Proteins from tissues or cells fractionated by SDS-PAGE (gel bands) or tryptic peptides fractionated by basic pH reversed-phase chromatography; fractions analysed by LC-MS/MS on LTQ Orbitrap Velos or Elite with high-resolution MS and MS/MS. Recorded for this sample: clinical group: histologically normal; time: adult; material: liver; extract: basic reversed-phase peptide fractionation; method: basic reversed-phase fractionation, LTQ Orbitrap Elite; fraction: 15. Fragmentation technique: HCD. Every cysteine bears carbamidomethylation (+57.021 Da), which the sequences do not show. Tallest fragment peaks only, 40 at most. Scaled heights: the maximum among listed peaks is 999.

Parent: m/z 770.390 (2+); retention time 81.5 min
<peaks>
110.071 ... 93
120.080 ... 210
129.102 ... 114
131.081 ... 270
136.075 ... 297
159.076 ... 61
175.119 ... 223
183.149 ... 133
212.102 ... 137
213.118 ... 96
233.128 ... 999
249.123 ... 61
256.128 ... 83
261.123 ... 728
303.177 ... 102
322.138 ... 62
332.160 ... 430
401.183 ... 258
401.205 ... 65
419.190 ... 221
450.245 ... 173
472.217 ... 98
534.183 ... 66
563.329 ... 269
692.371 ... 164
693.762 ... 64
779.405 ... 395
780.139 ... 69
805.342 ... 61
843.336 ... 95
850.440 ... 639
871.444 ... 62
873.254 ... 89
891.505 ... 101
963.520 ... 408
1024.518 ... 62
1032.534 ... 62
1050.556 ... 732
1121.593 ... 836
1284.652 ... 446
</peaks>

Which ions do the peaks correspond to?
y1: 175.119
y2: 303.177
y3: 450.245
y4: 563.329
y5: 692.371
y6: 779.405
y7: 850.440
y8: 963.520
y9: 1050.556
y10: 1121.593
y11: 1284.652
b2: 159.076
b3: 256.128
b4: 419.190
b4-H2O: 401.183
b5-H2O: 472.217
a2: 131.081
int PY-CO: 233.128
int PY: 261.123
int YAS: 322.138
int APY: 332.160
int LASE: 401.205
immonium F: 120.080
immonium Y: 136.075

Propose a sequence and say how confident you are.
SAPYASLASELFQR, near certain